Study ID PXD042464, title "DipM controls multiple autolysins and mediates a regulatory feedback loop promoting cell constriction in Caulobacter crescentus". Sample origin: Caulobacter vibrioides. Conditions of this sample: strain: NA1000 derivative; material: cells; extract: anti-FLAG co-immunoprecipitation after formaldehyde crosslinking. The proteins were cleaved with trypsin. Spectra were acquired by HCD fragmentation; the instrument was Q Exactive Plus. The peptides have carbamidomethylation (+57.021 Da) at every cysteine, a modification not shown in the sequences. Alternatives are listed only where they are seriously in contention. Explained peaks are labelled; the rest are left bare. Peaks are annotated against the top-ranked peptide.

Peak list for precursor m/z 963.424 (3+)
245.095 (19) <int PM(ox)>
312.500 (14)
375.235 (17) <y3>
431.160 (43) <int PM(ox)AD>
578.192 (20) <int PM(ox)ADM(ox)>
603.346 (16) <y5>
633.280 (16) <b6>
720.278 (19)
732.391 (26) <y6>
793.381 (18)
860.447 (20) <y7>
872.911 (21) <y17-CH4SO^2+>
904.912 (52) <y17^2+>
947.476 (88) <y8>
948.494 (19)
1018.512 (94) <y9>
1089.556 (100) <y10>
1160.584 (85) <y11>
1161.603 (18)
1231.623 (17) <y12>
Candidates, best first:
- ISSSEEFEGNPM(ox)ADM(ox)AAAASQEVELSR [90%]
Modifications: oxidation on M12 and oxidation on M15
Chemical formula: C117H186N32O49S2
Theoretical neutral mass: 2887.2488 Da
Bonds covered: 11 of 26
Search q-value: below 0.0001
Organism: Caulobacter vibrioides